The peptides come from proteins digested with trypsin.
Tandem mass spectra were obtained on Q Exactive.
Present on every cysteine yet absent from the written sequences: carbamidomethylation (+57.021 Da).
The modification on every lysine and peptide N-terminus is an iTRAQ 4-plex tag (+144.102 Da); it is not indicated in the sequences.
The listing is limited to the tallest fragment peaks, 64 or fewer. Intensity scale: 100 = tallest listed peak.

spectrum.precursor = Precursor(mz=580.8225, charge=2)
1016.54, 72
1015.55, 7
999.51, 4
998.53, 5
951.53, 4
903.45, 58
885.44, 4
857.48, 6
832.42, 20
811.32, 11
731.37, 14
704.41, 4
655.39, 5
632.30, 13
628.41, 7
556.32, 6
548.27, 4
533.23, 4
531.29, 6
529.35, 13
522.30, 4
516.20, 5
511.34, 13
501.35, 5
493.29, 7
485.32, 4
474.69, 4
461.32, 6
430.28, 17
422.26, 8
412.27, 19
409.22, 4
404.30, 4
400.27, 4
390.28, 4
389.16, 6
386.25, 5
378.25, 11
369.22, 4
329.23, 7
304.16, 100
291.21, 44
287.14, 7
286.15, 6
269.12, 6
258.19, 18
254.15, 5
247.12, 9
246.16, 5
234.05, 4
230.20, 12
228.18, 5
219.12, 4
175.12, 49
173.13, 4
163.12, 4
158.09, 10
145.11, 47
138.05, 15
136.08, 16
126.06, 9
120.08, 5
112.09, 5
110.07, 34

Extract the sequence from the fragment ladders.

Precursor m/z = 580.8225, charge = 2+, neutral mass = 1159.630 Da.

y series read C-terminus first; origin at water plus a proton (19.018):
y1 175.12: +156.10 = R
y2 304.16: +129.04 = E
y4 533.23: +229.07 = possibly D + N (order not shown)
y5 632.30: +99.07 = V
y6 731.37: +99.07 = V
y7 832.42: +101.05 = T
y8 903.45: +71.03 = A
Subtract the last y ion from the whole peptide (MH+): 257.19 = L/I with the terminal +144.10

b-ion series, N-terminus onward, starting at 1.007 (a proton):
b1 258.19: +257.18 = L/I with the terminal +144.10
b2 329.23: +71.04 = A
b3 430.28: +101.05 = T
b4 529.35: +99.07 = V
b5 628.41: +99.06 = V
b7 857.48: +229.07 = possibly D + N (order not shown)
The gap from the last b ion to the whole peptide (MH+, less water) is 285.15, which corresponds to possibly E + R, or V + W (order not shown)

Partial sequence: LATVV[gap 229.07]ER. I and L are not distinguished.

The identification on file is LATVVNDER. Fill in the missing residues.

Gap 229.07 -> ND (229.070)
Total: 1159.632 Da calculated, 1159.630 Da from the precursor.

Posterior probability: 99%
Peak assignments: {"y(2)": 304.16, "y(8)": 903.45, "y(1)": 175.12, "whole tag": 145.11, "y(7)": 832.42, "b(3)-H2O": 412.27, "b(1)": 258.19, "b(3)": 430.28, "y(6)": 731.37, "b(4)": 529.35, "b(4)-H2O": 511.34, "y(5)": 632.30, "a(1)": 230.20, "y(1)-NH3": 158.09, "y(2)-NH3": 287.14, "b(2)": 329.23, "b(5)": 628.41, "y(2)-H2O": 286.15, "b(7)": 857.48, "y(4)-NH3": 516.20, "immonium R-NH3": 112.09, "a(4)": 501.35, "y(4)": 533.23, "y(8)-H2O": 885.44}